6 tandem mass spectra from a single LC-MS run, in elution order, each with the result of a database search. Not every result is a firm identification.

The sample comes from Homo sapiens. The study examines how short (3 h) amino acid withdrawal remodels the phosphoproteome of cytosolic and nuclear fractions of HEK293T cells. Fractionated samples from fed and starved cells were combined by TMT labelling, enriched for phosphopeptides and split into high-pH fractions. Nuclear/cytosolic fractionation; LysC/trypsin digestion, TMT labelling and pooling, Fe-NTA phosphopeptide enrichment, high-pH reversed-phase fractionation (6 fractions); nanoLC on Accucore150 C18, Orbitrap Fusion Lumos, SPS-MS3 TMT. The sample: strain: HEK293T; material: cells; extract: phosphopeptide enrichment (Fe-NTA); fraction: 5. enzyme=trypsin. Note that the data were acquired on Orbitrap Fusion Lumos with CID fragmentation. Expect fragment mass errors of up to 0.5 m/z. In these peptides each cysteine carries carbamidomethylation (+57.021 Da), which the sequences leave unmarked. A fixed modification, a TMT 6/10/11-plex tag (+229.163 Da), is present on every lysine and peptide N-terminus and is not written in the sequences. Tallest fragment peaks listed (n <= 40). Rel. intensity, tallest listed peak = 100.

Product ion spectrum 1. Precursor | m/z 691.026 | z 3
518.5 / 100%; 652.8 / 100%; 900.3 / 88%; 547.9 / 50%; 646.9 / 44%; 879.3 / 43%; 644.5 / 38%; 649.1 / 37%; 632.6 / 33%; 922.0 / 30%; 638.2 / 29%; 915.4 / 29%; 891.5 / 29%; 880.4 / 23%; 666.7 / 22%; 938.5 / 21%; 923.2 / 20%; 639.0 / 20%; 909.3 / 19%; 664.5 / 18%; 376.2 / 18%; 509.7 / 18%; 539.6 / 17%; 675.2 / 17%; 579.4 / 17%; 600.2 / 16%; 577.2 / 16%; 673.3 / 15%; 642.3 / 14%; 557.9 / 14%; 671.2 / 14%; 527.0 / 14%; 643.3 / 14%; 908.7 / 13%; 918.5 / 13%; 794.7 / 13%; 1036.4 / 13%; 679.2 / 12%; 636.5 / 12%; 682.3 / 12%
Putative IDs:
1. RAS[+79.9663]ALIDRPAPYFER (50%)
Assigned peaks: 879.3 = y7, 518.5 = y8^2, 632.6 = y10^2, 1036.4 = b7, 794.7 = y14-H3PO4^2, 547.9 = b8-H3PO4^2, 636.5 = b9-H2O^2, 900.3 = b14-H3PO4^2, 880.4 = y7 isotope

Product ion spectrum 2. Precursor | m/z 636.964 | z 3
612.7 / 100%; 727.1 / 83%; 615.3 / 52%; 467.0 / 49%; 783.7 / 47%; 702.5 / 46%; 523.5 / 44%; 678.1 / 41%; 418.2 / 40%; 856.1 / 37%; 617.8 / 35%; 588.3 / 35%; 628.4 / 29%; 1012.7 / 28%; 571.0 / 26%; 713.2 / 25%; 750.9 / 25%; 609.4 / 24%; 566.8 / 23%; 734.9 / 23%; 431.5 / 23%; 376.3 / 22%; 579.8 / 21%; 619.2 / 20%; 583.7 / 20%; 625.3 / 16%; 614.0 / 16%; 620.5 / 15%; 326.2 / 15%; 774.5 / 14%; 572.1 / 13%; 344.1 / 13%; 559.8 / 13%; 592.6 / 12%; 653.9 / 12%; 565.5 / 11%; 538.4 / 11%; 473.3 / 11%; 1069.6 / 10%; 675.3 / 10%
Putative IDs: no confident match

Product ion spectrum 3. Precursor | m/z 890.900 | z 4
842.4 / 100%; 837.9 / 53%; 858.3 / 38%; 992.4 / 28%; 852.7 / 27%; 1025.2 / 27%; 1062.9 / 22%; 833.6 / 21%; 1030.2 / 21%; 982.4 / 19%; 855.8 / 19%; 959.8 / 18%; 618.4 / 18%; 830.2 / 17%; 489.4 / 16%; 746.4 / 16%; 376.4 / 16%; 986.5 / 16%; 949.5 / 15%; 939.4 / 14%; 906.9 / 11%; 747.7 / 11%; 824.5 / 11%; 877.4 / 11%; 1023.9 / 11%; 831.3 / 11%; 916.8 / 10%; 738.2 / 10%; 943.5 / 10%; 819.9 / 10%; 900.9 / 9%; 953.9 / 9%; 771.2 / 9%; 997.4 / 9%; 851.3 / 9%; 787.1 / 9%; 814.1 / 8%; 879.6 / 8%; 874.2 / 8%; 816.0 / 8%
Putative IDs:
1. VMETSAQS[+79.9663]S[+79.9663]GDHQEQHVSVQEMQELK (15%)
2. VMETS[+79.9663]AQS[+79.9663]SGDHQEQHVSVQEMQELK (15%)
3. VMETS[+79.9663]AQSS[+79.9663]GDHQEQHVSVQEMQELK (15%)
4. VMET[+79.9663]SAQS[+79.9663]SGDHQEQHVSVQEMQELK (10%)
Assigned peaks (first sequence): 376.4 = y1, 489.4 = y2, 618.4 = y3, 746.4 = y4, 877.4 = y5, 874.2 = b13^2, 953.9 = b15-H3PO4^2, 939.4 = b14^2 or b22^3

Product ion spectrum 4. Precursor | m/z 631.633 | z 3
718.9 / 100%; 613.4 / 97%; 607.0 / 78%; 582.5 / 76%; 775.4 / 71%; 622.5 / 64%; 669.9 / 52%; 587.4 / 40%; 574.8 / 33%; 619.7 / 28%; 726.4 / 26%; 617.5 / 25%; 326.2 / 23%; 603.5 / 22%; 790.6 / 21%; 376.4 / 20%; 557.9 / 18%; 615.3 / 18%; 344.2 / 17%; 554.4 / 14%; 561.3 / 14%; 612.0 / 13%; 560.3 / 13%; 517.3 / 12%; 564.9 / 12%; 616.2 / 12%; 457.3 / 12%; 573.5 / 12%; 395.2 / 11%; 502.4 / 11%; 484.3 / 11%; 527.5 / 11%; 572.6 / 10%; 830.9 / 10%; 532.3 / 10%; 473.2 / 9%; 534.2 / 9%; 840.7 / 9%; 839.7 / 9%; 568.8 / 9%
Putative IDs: not identified

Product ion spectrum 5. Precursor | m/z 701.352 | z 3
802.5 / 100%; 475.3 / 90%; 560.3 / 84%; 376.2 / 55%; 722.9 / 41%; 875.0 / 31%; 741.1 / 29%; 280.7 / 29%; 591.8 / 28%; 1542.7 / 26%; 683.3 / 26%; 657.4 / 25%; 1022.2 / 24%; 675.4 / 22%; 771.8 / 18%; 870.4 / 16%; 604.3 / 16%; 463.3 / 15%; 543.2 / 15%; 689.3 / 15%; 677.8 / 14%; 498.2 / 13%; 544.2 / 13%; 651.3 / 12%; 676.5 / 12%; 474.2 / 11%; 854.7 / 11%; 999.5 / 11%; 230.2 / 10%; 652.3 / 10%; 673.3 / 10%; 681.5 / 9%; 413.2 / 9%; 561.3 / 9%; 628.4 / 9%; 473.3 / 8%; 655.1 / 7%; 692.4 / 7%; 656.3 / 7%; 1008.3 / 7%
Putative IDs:
1. LDGLLEENS[+79.9663]FDPSK (98%)
PTMs: phosphorylation on S9
Formula: C84[13C]8H147N18[15N]2O33P
Protein's organism: Homo sapiens
Stretches of unproven order: L1-L4, N8-F10
Assigned peaks: 376.2 = y1, 463.3 = y2, 560.3 = y3, 280.7 = y3^2, 675.4 = y4, 681.5 = y9^2, 628.4 = b4, 870.4 = b6, 999.5 = b7, 1542.7 = b11, 657.4 = y4-H2O, 689.3 = y10-H3PO4^2, 498.2 = b3-NH3, 591.8 = b9-H3PO4^2, 722.9 = b11-H3PO4^2, 543.2 = y7-H2O^2 or y3-NH3, 771.8 = b11^2 or b12-H3PO4^2, 561.3 = y3 isotope, 676.5 = y4 isotope

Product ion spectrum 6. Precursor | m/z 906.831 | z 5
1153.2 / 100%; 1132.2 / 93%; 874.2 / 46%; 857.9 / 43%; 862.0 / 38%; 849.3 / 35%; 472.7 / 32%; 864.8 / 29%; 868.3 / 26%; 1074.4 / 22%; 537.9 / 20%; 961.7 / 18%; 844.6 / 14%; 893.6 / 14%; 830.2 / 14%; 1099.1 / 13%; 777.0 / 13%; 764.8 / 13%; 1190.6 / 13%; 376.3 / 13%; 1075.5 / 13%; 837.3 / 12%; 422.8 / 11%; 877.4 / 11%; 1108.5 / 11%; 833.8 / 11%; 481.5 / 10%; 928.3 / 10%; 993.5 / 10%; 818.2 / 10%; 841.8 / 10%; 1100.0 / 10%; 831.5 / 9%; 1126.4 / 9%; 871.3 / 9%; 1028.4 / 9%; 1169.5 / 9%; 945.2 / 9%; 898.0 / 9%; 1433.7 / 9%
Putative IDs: no reliable match